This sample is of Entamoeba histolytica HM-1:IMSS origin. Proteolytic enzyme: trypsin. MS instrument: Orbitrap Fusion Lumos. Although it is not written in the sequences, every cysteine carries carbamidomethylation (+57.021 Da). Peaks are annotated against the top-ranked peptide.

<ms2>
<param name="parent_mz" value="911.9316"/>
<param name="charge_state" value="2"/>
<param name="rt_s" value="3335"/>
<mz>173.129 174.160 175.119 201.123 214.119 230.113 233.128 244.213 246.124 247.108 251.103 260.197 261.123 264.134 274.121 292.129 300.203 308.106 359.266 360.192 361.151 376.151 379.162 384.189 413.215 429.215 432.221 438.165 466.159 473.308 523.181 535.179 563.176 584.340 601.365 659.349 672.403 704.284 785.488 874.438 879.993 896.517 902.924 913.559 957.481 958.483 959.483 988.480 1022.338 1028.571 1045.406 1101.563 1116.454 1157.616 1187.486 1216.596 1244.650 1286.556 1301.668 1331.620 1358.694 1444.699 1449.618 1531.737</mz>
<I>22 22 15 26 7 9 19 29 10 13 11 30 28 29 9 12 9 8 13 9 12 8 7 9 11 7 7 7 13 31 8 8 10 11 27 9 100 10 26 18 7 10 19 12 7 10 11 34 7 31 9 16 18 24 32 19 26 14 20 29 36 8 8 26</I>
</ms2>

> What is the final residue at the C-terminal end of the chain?
Arginine, symbol R.

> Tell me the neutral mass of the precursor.
The neutral mass is 1821.849 Da, from (m/z − 1.00728) × 2.

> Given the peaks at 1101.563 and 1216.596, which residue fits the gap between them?
Peak-to-peak difference 115.033; matches aspartate (D), residue mass 115.027.

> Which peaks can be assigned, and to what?
175.119 = y1 | 432.221 = y3 | 659.349 = y5 | 874.438 = y7 | 988.480 = y8 | 1101.563 = y9 | 1216.596 = y10 | 1331.620 = y11 | 1444.699 = y12 | 1531.737 = y13 | 292.129 = b2 | 379.162 = b3 | 274.121 = b2-H2O | 361.151 = b3-H2O | 704.284 = b6-H2O | 264.134 = a2 | 902.924 = p-H2O^2

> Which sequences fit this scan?
QYSIDDINSQNLQER
How sure: 0.99

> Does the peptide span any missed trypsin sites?
No, none.

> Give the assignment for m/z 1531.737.
That peak, m/z 1531.737, is y13: the last 13 residues (SIDDINSQNLQER), charge 1+.

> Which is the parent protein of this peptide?
Protein tyrosine kinase domain-containing protein (EHI_101280, C4M8B8), residues 212 to 226.

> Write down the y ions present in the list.
y1, y3, y5, y7, y8, y9, y10, y11, y12 and y13.